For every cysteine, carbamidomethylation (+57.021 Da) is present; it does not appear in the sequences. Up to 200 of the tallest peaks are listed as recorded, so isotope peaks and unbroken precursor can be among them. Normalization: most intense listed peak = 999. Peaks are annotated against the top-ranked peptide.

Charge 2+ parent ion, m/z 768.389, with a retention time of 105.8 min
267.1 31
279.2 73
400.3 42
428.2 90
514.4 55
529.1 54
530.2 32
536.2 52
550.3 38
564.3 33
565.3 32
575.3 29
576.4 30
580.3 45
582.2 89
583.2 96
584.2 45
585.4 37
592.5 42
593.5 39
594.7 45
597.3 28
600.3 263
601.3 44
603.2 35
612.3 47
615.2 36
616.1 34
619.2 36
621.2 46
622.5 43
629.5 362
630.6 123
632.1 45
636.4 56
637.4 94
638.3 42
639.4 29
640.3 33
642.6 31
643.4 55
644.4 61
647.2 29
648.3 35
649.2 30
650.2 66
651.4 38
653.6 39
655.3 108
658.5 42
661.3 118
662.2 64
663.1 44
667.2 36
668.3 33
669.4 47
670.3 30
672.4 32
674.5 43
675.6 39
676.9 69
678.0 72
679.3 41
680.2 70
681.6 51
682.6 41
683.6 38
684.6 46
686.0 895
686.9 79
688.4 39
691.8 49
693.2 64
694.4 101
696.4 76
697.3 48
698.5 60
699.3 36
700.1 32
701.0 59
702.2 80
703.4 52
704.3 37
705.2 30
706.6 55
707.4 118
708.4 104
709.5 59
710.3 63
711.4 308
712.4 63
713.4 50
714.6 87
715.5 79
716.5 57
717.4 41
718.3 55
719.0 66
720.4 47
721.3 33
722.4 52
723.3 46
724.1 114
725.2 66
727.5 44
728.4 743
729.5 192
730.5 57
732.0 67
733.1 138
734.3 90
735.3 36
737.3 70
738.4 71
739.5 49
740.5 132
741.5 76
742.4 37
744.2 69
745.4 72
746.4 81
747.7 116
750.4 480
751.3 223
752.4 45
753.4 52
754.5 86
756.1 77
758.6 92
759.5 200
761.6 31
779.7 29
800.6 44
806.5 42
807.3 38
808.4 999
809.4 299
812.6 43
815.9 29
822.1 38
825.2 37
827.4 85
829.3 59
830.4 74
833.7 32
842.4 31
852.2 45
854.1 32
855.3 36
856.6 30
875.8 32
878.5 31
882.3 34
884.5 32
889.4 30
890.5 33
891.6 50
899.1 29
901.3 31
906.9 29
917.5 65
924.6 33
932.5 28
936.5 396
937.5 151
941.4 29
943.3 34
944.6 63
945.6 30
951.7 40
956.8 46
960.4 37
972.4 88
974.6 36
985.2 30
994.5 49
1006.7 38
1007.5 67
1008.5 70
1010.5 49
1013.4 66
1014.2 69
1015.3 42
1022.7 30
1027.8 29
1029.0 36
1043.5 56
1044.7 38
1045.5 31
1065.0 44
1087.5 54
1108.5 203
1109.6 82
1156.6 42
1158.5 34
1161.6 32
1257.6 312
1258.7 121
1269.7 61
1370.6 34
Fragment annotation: 279.2 y2, 564.3 y5, 711.4 y6, 808.4 y7, 936.5 y8, 1007.5 y9, 1108.5 y10, 428.2 b4, 600.3 b6, 728.4 b7, 972.4 b9, 1087.5 b10, 1158.5 b11, 1257.6 b12, 1370.6 b13, 694.4 y6-NH3, 583.2 b6-NH3, 400.3 a4, 759.5 precursor-H2O(2+), 584.2 b6-NH3 M+1, 601.3 b6 M+1, 712.4 y6 M+1, 729.5 b7 M+1, 809.4 y7 M+1, 937.5 y8 M+1, 1109.6 y10 M+1, 1258.7 b12 M+1
Candidate peptides:
#1 AENITAQPFDAVIF, high, 99%
Formula: C71H106N16O22
Theoretical neutral mass: 1534.7668 Da
Explained intensity: 33%
Cleavages seen: 10 of 13
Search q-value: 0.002
Source protein: Bifunctional protein PutA (putA, P09546)
Location: 1245-1258

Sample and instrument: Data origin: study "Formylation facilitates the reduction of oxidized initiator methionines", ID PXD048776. The sample comes from Escherichia coli. Sample conditions: method: C18 nanoLC, Orbitrap Fusion Lumos, positive mode, DDA CID. Enzymatic digestion was performed using trypsin. Which fragmentation method? CID. Fragment m/z values are accurate only to about 0.5.